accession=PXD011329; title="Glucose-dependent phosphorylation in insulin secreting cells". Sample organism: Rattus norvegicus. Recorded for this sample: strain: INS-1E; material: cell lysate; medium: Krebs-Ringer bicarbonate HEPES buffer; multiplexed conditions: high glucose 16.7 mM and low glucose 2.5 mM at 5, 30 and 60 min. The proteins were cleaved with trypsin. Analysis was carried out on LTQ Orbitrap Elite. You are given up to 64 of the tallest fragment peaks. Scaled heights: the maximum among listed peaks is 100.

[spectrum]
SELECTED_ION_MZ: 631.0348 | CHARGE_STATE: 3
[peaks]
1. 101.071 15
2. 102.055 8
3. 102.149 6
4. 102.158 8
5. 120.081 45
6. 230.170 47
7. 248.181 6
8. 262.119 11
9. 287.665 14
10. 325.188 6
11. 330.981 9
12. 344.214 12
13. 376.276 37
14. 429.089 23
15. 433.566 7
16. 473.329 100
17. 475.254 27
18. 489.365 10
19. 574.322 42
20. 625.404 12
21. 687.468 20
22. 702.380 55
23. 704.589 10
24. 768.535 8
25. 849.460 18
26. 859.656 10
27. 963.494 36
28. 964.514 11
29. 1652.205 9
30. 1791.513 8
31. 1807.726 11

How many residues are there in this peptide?
Residue count: 12.

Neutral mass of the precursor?
Mass (neutral) 1890.083 Da, computed as (m/z − 1.00728) × 3.

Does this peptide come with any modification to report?
Yes. Reportable: a TMT 6/10/11-plex tag on the N-terminus and a TMT 6/10/11-plex tag on K12.

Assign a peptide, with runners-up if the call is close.
[TMT6plex]-NMVQFNLQTLPK[TMT6plex]
Confidence: almost certain, 99%

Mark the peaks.
101.071 immonium Q, 120.081 immonium F, 230.170 cleaved tag, 262.119 int FN, 344.214 b1, 376.276 y1, 473.329 y2, 475.254 b2, 574.322 b3, 687.468 y4, 702.380 b4, 963.494 b6

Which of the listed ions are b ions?
b1, b2, b3, b4 and b6.

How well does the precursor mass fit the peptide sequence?
The theoretical value, m/z 631.0340, yields a relative error of +1.2 ppm.